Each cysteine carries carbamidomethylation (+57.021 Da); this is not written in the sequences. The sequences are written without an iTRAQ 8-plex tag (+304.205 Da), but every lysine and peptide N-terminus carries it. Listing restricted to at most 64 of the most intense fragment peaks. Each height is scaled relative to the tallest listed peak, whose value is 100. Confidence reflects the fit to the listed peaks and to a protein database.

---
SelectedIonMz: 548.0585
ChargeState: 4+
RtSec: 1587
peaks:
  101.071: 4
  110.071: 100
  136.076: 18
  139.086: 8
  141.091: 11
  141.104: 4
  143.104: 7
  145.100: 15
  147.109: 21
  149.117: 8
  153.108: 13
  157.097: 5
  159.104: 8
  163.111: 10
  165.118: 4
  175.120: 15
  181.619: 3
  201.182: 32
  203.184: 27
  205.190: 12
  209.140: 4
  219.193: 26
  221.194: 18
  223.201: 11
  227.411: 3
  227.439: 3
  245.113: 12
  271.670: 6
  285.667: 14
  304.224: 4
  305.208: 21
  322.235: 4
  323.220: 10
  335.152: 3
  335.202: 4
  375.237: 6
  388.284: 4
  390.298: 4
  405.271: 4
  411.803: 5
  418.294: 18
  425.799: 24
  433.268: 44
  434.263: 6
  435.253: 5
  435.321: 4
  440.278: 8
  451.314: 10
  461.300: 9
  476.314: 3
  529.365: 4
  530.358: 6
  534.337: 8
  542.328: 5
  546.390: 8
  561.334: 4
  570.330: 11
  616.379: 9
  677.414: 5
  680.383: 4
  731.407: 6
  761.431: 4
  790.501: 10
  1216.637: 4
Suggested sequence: QHVNDQKDQLSLR
P(correct): 0.99
Modifications: only the fixed ones; Theoretical neutral mass: 2188.2174 Da; Precursor error: -5.7 ppm; Intensity explained: 31%; Neutral mass: 2188.205 Da; Stretches of unproven order: N4-K7, Q9-L10, S11-L12
Annotation: imm(H) = 110.071, b1 = 433.268, y1 = 175.120, b2^2 = 285.667, b2 = 570.330, y5 = 616.379, y6 = 731.407, y3 = 375.237, a2 = 542.328, imm(Q) = 101.071, a1 = 405.271, b3^2 = 335.202

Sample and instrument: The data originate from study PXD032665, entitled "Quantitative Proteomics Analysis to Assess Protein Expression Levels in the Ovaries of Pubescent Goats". The sample was sourced from Capra hircus. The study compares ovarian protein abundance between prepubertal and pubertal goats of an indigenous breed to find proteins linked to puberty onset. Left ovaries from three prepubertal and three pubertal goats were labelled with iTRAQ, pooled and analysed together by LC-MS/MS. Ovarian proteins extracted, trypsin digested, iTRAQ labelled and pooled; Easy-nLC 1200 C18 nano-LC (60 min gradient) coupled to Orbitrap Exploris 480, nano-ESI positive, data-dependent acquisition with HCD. The sample: strain: Anhui white goat; material: ovary; itraq mix: prepubertal and pubertal ovaries. Proteins were digested with trypsin.